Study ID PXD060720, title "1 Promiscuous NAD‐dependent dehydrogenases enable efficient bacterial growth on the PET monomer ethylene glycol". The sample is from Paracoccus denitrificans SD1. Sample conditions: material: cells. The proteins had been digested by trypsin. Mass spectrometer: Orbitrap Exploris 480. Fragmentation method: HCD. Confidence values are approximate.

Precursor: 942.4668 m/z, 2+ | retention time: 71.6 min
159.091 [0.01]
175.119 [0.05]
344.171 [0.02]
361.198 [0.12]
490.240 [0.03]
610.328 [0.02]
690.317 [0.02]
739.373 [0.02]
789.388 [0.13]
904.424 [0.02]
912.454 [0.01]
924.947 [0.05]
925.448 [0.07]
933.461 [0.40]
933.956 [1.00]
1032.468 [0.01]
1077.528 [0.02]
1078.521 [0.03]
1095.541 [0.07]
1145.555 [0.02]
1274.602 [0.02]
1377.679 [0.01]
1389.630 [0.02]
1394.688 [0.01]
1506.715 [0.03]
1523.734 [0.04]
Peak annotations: {"W immonium": 159.09, "y1": 175.12, "y2-NH3": 344.17, "y2": 361.20, "y3": 490.24, "b5": 610.33, "y5": 690.32, "b6": 739.37, "y6": 789.39, "y7": 904.42, "precursor-H2O(2+)": 933.46, "precursor-NH3(2+)": 933.96, "y8": 1032.47, "b9-H2O": 1077.53, "b9-NH3": 1078.52, "b9": 1095.54, "y9": 1145.56, "y10": 1274.60, "y11": 1389.63, "b12": 1394.69, "b13-NH3": 1506.72, "b13": 1523.73}
First choice: QPIRDELQDVAEEWR, high
Mods: none
Precursor error: +0.9 ppm
Backbone bonds with an ion: 10 of 14
Protein: Elongation factor G (fusA, A1B023)
Position in protein: 211-225
Organism: Paracoccus denitrificans
Observed mass: 1882.919 Da
Residues whose order the peaks leave open: Q1-R4, A11-E12